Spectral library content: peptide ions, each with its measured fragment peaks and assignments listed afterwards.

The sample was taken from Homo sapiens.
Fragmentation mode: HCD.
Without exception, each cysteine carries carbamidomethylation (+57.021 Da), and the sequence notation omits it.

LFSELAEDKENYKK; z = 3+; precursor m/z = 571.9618
102.056 | 8% <immonium E>
110.072 | 14%
120.081 | 100% <immonium F>
129.103 | 56% <y1-H2O>
130.087 | 17% <y1-NH3>
136.076 | 40% <immonium Y>
143.118 | 7%
147.113 | 23% <y1>
169.134 | 6%
175.120 | 12%
185.128 | 5% <int LA>
185.166 | 7%
189.087 | 16% <int SE-CO>
197.130 | 9%
207.113 | 6%
209.129 | 8%
215.140 | 5%
217.081 | 35% <int SE>
221.093 | 8%
233.165 | 60% <a2>
235.113 | 7%
237.125 | 7%
254.149 | 9%
261.160 | 11% <b2>
275.208 | 6% <y2>
320.635 | 8%
330.167 | 12% <int SEL>
346.139 | 9% <int FSE-H2O>
364.150 | 6% <int FSE>
385.155 | 13%
390.148 | 7%
399.154 | 43%
401.204 | 5% <int SELA>
455.697 | 7%
464.701 | 5%
465.291 | 8%
485.217 | 5%
490.206 | 7%
493.213 | 5%
499.212 | 22%
503.294 | 6%
508.216 | 39%
537.219 | 5%
552.311 | 6% <y4>
554.715 | 7%
557.735 | 7%
562.781 | 10% <y9++>
563.299 | 13%
563.729 | 30%
616.376 | 6%
619.325 | 14% <y10++>
681.356 | 5% <y5>
693.369 | 12%
694.371 | 15%
727.365 | 28% <y12++>
731.402 | 6%
800.893 | 6% <y13++>
809.450 | 6% <y6>
845.453 | 14%
907.419 | 6%
924.477 | 8% <y7>
1053.522 | 12% <y8>
1124.562 | 19% <y9>
1237.641 | 7% <y10>
Confidence: confident

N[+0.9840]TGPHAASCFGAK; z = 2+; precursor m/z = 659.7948
110.072 | 24% <immonium H>
120.081 | 54% <immonium F>
129.103 | 85% <y1-H2O>
130.087 | 41% <y1-NH3>
133.044 | 10% <immonium C(cam)>
147.113 | 78% <y1>
166.061 | 8%
175.120 | 36%
189.087 | 10% <a2>
199.072 | 10% <b2-H2O>
199.181 | 14%
207.124 | 11% <int PH-CO>
213.160 | 13%
218.150 | 43% <y2>
221.772 | 11%
227.176 | 12%
235.119 | 24% <int PH>
256.094 | 10% <b3-H2O>
274.131 | 10%
275.172 | 46% <y3>
292.140 | 11% <int GPH>
299.172 | 11%
342.203 | 20%
343.206 | 20%
368.194 | 8%
373.185 | 11%
422.241 | 19% <y4>
463.193 | 12%
463.695 | 12%
474.289 | 14%
474.723 | 48% <y9++>
479.717 | 10%
480.220 | 22% <a5>
490.205 | 12% <b5-H2O>
492.298 | 30%
508.215 | 26% <b5>
523.251 | 36% <y10++>
534.236 | 11%
551.260 | 20% <a6>
551.760 | 37% <y11++>
574.335 | 9%
579.254 | 27% <b6>
582.274 | 11% <y5>
593.278 | 11% <y12-H2O++>
602.283 | 49% <y12++>
617.366 | 12%
623.338 | 11%
641.358 | 17%
642.360 | 26%
645.370 | 19%
650.292 | 17% <b7>
650.790 | 25% <precursor-H2O++>
651.290 | 29% <precursor-NH3++>
669.303 | 24% <y6>
737.324 | 12% <b8>
740.341 | 58% <y7>
811.377 | 81% <y8>
879.343 | 10% <b9-H2O>
897.352 | 23% <b9>
948.437 | 32% <y9>
960.512 | 100%
1045.483 | 10% <y10>
1101.447 | 21% <b11>
1172.475 | 11% <b12>
Confidence: confident

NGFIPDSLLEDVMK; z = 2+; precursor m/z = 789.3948
120.081 | 38% <immonium F>
144.076 | 2% <a2>
147.112 | 1% <y1>
172.071 | 11% <b2>
213.086 | 2% <int PD>
214.096 | 1%
233.164 | 2%
260.102 | 5%
274.118 | 2%
278.152 | 2% <y2>
284.102 | 1%
291.144 | 8% <a3>
300.118 | 3% <int PDS>
301.128 | 6% <b3-H2O>
302.112 | 8% <b3-NH3>
319.139 | 100% <b3>
358.158 | 1% <int LED>
377.221 | 2% <y3>
385.205 | 1%
387.198 | 2%
395.191 | 2%
404.227 | 2% <a4>
413.201 | 3% <int IPDS>
432.222 | 4% <b4>
492.246 | 5% <y4>
498.291 | 2%
526.287 | 3% <int PDSLL>
573.787 | 8% <y10++>
621.287 | 5% <y5>
630.331 | 2% <y11++>
655.326 | 4% <int PDSLLE>
724.350 | 1%
734.372 | 5% <y6>
752.344 | 2%
770.352 | 11%
841.429 | 2%
847.456 | 2% <y7>
851.414 | 2%
869.421 | 7%
934.487 | 8% <y8>
982.473 | 1%
1000.463 | 3%
1049.515 | 4% <y9>
1128.559 | 3% <y10-H2O>
1146.567 | 93% <y10>
1259.651 | 11% <y11>
Confidence: confident